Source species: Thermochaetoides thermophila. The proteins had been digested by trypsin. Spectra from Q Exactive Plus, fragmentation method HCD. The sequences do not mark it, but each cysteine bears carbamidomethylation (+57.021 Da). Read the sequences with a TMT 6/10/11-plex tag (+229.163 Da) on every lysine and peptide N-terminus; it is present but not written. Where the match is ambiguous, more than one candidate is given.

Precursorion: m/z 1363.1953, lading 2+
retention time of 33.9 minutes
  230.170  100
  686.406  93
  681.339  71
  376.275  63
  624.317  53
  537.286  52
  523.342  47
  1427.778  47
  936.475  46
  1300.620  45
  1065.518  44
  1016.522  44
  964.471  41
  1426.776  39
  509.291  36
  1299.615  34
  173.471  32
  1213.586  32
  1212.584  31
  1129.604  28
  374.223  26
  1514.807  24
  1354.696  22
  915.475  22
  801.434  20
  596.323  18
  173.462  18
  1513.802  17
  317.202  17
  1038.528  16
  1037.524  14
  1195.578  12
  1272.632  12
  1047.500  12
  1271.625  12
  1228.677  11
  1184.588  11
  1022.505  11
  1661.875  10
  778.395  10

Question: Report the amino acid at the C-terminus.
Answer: K (lysine).

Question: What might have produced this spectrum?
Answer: SGYSGPWTFSPTVLTNDYFK
Estimated confidence: 99%

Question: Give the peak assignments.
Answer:
* 230.170 = tag ion
* 317.202 = b1
* 374.223 = b2
* 376.275 = y1
* 509.291 = a3
* 523.342 = y2
* 537.286 = b3
* 596.323 = a4
* 624.317 = b4
* 681.339 = b5
* 686.406 = y3
* 778.395 = b6
* 801.434 = y4
* 915.475 = y5
* 936.475 = a7
* 964.471 = b7
* 1016.522 = y6
* 1037.524 = a8
* 1038.528 = a8 iso1
* 1047.500 = b8-H2O
* 1065.518 = b8
* 1129.604 = y7
* 1184.588 = a9
* 1212.584 = b9
* 1213.586 = b9 iso1
* 1228.677 = y8
* 1271.625 = a10
* 1272.632 = a10 iso1
* 1299.615 = b10
* 1300.620 = b10 iso1
* 1426.776 = y10
* 1427.778 = y10 iso1
* 1513.802 = y11
* 1514.807 = y11 iso1

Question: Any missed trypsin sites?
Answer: No missed cleavages.

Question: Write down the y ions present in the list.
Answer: y1, y2, y3, y4, y5, y6, y7, y8, y10 and y11.

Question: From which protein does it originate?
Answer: Peroxidase (CTHT_0054130, G0SBM7, Chaetomium thermophilum), residues 249 to 268.

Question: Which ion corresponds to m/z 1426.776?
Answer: The peak at m/z 1426.776 belongs to y10, i.e. the last 10 residues (PTVLTNDYFK), charge 1+.